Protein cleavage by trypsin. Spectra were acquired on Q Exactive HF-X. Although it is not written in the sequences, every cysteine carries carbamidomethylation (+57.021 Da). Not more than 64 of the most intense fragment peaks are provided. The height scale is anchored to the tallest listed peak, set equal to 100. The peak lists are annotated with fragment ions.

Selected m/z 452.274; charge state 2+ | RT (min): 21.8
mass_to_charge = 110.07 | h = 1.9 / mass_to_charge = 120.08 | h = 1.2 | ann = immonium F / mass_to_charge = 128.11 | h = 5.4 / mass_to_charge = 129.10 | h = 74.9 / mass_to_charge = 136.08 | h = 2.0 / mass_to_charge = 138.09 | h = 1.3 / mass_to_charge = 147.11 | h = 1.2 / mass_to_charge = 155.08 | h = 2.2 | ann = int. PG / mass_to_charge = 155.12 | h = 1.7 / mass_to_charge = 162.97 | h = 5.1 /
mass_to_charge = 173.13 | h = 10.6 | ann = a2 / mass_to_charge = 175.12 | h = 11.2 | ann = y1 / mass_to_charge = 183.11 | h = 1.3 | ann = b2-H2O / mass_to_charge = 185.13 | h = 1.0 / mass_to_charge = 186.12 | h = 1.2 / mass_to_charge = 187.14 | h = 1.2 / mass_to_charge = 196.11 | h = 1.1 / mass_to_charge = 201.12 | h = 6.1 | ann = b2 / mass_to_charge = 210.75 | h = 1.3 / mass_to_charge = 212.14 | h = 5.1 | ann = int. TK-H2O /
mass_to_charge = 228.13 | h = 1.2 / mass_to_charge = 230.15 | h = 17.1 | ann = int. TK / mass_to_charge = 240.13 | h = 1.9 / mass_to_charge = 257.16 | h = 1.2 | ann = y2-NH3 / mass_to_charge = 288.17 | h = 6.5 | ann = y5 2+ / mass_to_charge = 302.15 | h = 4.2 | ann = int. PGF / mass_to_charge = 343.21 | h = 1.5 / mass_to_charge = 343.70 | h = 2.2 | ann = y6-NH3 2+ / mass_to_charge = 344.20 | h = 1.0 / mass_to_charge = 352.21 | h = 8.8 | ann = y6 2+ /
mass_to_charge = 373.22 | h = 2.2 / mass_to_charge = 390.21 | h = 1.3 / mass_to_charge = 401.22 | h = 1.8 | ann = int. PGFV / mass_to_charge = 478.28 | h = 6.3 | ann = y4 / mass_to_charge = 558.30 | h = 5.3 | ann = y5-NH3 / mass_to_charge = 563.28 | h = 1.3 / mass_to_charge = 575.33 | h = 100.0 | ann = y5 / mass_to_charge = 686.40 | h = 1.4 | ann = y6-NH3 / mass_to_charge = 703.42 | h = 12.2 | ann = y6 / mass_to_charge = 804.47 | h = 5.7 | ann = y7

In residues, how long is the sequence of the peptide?
Number of residues: 8.

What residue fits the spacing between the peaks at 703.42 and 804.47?
With a residue mass of 101.05, threonine (T) matches the gap of 101.05.

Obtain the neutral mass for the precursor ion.
The calculation (m/z − 1.00728) × 2 returns 902.533 Da.

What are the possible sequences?
- VTKPGFVR | 0.99

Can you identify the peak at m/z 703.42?
m/z 703.42: y6, the last 6 residues (KPGFVR), charge 1+.

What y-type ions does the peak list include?
y1, y4, y5, y6 and y7.

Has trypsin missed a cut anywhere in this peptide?
None were missed.

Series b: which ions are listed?
b2.